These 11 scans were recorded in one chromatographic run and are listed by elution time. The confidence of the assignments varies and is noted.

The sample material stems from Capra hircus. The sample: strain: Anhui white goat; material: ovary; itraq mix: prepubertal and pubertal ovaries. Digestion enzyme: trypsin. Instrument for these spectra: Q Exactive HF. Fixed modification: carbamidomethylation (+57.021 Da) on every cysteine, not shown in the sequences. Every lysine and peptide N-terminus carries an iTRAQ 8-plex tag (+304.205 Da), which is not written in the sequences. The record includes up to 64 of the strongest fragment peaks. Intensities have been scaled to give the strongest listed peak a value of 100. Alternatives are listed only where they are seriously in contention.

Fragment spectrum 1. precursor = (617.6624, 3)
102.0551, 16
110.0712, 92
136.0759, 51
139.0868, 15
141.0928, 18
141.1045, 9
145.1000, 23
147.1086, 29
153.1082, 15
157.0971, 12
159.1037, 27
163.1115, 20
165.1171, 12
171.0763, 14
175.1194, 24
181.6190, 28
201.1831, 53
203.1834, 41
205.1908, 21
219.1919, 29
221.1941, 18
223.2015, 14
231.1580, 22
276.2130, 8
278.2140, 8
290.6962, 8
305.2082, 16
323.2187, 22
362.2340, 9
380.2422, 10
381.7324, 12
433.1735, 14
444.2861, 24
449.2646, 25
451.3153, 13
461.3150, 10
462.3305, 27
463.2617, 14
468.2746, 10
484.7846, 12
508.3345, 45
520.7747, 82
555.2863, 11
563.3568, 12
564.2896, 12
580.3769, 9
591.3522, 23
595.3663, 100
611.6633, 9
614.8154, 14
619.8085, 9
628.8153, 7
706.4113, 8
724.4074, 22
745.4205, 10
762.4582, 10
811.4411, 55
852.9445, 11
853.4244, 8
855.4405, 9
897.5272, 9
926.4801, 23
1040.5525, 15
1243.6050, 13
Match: none found

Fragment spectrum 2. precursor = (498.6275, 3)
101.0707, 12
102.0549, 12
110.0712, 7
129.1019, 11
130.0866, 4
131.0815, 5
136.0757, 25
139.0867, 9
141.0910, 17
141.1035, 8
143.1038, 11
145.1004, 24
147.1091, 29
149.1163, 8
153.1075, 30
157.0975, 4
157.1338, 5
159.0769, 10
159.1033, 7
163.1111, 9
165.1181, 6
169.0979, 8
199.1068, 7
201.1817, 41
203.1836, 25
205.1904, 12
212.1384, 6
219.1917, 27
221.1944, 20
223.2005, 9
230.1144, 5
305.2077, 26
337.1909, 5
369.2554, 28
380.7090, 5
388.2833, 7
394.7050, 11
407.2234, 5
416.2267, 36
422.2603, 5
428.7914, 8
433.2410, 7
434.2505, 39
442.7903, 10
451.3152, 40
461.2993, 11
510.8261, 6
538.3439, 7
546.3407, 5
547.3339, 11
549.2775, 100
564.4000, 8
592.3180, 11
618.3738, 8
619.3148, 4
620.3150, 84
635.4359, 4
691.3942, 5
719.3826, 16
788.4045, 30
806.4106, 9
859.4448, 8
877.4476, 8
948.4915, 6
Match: EDAVS[Dehydrated]AALK (0.85)
Labelled peaks: 451.32 y1 | 564.40 y2 | 635.44 y3 | 434.25 b1 | 549.28 b2 | 620.32 b3 | 719.38 b4 | 788.40 b5 | 859.44 b6 | 592.32 a3 | 102.05 Imm-E

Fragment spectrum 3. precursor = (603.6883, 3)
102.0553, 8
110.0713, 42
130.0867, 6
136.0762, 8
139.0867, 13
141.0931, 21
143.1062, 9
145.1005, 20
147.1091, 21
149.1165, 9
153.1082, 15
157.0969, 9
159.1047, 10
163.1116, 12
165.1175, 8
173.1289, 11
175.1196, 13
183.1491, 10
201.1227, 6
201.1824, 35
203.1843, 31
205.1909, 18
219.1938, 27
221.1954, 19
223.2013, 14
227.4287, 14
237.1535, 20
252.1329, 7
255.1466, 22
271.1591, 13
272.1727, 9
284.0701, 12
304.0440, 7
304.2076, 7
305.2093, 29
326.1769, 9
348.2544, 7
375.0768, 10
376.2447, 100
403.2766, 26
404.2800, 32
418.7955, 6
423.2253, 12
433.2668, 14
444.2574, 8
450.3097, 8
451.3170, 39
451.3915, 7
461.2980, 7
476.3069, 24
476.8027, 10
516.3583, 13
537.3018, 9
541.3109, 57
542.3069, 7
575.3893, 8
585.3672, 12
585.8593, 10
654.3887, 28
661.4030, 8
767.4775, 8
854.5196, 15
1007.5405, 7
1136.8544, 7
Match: APPIDRSILPTAPR via the M+1 peak (0.90)
Source protein: Eukaryotic translation initiation factor 4B (EIF4B, A0A452ECI7)
Labelled peaks: 175.12 y1 | 272.17 y2 | 444.26 y4 | 541.31 y5 | 271.16 y5^2+ | 654.39 y6 | 767.48 y7 | 854.52 y8 | 255.15 y2-NH3 | 348.25 a1 | 423.23 int. PPID

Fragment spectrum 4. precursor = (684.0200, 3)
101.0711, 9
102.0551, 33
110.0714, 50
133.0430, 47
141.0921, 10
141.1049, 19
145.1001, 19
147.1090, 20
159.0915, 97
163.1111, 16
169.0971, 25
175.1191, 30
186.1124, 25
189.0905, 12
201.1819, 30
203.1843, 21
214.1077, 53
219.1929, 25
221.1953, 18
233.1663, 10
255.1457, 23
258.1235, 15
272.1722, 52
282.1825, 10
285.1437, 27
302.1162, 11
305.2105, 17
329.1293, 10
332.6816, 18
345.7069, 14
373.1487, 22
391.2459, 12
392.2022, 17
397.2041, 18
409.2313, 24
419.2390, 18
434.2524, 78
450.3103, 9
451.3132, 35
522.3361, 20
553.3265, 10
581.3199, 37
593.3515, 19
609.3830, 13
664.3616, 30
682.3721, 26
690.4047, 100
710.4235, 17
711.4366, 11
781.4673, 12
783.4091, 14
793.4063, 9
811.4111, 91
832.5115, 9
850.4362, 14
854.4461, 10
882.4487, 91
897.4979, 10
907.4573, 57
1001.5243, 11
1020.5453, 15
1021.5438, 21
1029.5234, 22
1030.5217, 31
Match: EFTEAFLGCPAIHPR via the M+1 peak (0.99)
Labelled peaks: 175.12 y1 | 272.17 y2 | 409.23 y3 | 593.35 y5 | 690.40 y6 | 345.71 y6^2+ | 850.44 y7 | 907.46 y8 | 1020.55 y9 | 434.25 b1 | 581.32 b2 | 682.37 b3 | 811.41 b4 | 882.45 b5 | 1029.52 b6 | 255.15 y2-NH3 | 392.20 y3-NH3 | 664.36 b3-H2O | 793.41 b4-H2O | 553.33 a2 | 1001.52 a6 | 169.10 int. PA | 282.18 int. PAI | 329.13 int. CPA | 419.24 int. PAIH | 102.06 Imm-E | 110.07 Imm-H | 133.04 Imm-C(cam) | 305.21 tag ion | 1021.54 y9 13C | 1030.52 b6 13C

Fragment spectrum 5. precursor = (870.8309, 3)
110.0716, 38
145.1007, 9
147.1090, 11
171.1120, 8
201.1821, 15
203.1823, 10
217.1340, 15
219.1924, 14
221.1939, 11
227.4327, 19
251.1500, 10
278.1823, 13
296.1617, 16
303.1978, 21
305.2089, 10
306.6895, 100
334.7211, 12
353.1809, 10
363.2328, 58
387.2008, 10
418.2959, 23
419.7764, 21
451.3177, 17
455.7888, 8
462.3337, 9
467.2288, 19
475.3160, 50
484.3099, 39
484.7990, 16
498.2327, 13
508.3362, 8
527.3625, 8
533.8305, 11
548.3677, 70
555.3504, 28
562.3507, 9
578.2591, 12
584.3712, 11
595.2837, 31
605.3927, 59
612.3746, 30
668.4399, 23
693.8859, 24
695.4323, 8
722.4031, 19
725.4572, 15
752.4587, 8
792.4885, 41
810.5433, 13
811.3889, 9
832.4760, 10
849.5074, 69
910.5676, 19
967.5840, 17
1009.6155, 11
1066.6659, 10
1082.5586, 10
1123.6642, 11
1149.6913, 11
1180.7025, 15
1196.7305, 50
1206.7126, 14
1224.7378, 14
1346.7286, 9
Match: none found

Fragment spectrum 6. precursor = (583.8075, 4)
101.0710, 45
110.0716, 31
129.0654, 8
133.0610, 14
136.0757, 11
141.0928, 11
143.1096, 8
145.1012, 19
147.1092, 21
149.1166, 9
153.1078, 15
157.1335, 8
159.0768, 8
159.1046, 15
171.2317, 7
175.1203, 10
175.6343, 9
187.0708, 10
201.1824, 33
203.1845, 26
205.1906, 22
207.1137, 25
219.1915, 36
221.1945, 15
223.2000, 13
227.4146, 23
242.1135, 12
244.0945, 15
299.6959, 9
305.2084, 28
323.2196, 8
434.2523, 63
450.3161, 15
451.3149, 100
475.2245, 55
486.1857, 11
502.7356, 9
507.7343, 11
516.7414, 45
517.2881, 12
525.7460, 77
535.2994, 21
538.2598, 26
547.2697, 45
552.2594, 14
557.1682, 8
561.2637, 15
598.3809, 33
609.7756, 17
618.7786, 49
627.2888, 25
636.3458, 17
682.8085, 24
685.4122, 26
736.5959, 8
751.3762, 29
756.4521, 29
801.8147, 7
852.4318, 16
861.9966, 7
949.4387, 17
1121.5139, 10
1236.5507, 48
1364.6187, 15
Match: ETTDTD[Dehydrated]TADQVIASFK (0.45) / ETTDT[Dehydrated]DTADQVIASFK (0.20) / ETTDTDT[Dehydrated]ADQVIASFK (0.20)
Labelled peaks, taking the likeliest candidate: 451.31 y1 | 598.38 y2 | 299.70 y2^2+ | 685.41 y3 | 756.45 y4 | 434.25 b1 | 535.30 b2 | 636.35 b3 | 751.38 b4 | 852.43 b5 | 949.44 b6 | 1121.51 b8 | 1236.55 b9 | 1364.62 b10 | 517.29 b2-H2O | 101.07 Imm-Q | 305.21 tag ion

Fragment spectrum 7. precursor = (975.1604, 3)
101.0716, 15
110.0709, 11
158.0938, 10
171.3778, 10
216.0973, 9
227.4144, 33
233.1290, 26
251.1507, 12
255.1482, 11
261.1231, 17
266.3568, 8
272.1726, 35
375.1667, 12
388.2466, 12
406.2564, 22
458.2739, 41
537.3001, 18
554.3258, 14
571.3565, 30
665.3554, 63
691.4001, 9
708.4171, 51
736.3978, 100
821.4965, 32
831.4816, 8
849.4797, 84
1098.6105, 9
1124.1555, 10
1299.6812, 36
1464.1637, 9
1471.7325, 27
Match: TMQALPYNTQGN[Deamidated]SNNYLHLSVPR (0.85)
Labelled peaks: 272.17 y2 | 458.27 y4 | 571.36 y5 | 708.42 y6 | 821.50 y7 | 1098.61 y9 | 1299.68 y11 | 1471.73 y13 | 406.26 b1 | 537.30 b2 | 665.36 b3 | 736.40 b4 | 849.48 b5 | 158.09 y1-NH3 | 255.15 y2-NH3 | 554.33 y5-NH3 | 831.48 b5-H2O | 216.10 int. NT | 233.13 int. PY-CO | 251.15 int. LH | 261.12 int. PY | 375.17 int. PYN | 101.07 Imm-Q | 110.07 Imm-H

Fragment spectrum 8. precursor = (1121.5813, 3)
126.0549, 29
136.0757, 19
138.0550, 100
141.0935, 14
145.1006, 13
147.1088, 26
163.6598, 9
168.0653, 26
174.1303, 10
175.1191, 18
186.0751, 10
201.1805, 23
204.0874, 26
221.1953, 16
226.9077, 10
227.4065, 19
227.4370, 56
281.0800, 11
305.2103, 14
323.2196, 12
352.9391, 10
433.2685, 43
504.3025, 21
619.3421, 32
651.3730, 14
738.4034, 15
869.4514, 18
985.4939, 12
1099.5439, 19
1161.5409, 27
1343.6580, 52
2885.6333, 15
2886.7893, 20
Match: QAFSMYEPGSALKPFGGPPGDELTTR via the M+1 peak (0.90)
Labelled peaks: 175.12 y1 | 619.34 y5 | 985.49 y9 | 1099.54 y11 | 1343.66 y13 | 433.27 b1 | 504.30 b2 | 651.37 b3 | 738.40 b4 | 869.45 b5 | 1161.54 b7 | 136.08 Imm-Y | 305.21 tag ion

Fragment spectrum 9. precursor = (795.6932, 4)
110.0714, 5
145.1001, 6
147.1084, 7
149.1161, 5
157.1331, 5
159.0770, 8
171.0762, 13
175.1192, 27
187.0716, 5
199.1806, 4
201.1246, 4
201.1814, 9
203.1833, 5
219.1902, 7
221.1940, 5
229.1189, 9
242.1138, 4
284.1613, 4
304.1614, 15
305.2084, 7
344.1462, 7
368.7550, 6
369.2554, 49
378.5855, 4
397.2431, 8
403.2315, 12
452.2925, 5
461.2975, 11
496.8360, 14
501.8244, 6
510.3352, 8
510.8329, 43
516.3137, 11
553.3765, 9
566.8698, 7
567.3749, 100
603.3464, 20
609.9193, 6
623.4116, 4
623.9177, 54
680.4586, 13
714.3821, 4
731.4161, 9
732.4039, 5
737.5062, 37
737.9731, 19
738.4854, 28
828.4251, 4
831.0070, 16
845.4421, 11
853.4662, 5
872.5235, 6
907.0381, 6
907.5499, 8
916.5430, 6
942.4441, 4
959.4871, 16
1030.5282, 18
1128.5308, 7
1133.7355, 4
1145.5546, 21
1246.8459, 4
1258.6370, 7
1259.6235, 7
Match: KPSVLILDDATSALDANNQSLVER via the M+2 peak (0.99)
Source protein: Antigen peptide transporter 1 (TAP1, A0A452FKY6)
Labelled peaks: 175.12 y1 | 304.16 y2 | 403.23 y3 | 516.31 y4 | 603.35 y5 | 731.42 y6 | 845.44 y7 | 959.49 y8 | 1030.53 y9 | 1145.55 y10 | 1258.64 y11 | 737.51 b1 | 369.26 b1^2+ | 461.30 b3^2+ | 510.83 b4^2+ | 1133.74 b5 | 567.37 b5^2+ | 1246.85 b6 | 623.92 b6^2+ | 680.46 b7^2+ | 737.97 b8^2+ | 831.01 b10^2+ | 714.38 y6-NH3 | 828.43 y7-NH3 | 1128.53 y10-NH3 | 452.29 b3-H2O^2+ | 501.82 b4-H2O^2+ | 872.52 b11-H2O^2+ | 916.54 b12-NH3^2+ | 159.08 int. SA | 187.07 int. DA | 201.12 int. SL | 229.12 int. LD | 284.16 int. PSV | 344.15 int. LDD | 397.24 int. PSVL | 623.41 int. PSVLIL

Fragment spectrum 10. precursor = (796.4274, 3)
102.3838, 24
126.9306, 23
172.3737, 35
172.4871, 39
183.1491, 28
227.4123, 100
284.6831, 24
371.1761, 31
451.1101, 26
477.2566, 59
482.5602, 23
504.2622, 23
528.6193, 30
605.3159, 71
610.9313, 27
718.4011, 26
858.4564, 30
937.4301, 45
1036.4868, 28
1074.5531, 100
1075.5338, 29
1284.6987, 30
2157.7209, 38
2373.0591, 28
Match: GN[Deamidated]QIGTVQPIPCLLSMPTR (0.90)
Source protein: Family with sequence similarity 120 member A (FAM120A, A0A452DWI5)
Labelled peaks: 504.26 y4 | 1074.55 y9 | 1284.70 y11 | 477.26 b2 | 605.32 b3 | 718.40 b4 | 858.46 b6-H2O | 371.18 int. IPC

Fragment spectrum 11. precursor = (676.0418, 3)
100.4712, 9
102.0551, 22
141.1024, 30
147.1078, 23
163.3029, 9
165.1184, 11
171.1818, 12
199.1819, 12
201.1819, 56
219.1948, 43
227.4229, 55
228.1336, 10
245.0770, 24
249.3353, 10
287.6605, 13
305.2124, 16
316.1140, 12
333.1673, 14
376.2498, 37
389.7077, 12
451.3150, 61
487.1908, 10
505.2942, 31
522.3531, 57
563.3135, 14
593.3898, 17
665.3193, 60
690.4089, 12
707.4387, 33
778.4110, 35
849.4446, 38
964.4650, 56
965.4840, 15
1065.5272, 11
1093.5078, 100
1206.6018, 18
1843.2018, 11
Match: AECLADELINAAK (0.99)
Labelled peaks: 451.32 y1 | 522.35 y2 | 593.39 y3 | 707.44 y4 | 376.25 b1 | 505.29 b2 | 665.32 b3 | 778.41 b4 | 849.44 b5 | 964.47 b6 | 1093.51 b7 | 1206.60 b8 | 690.41 y4-NH3 | 228.13 int. IN | 245.08 int. DE | 316.11 int. ADE | 102.06 Imm-E | 305.21 tag ion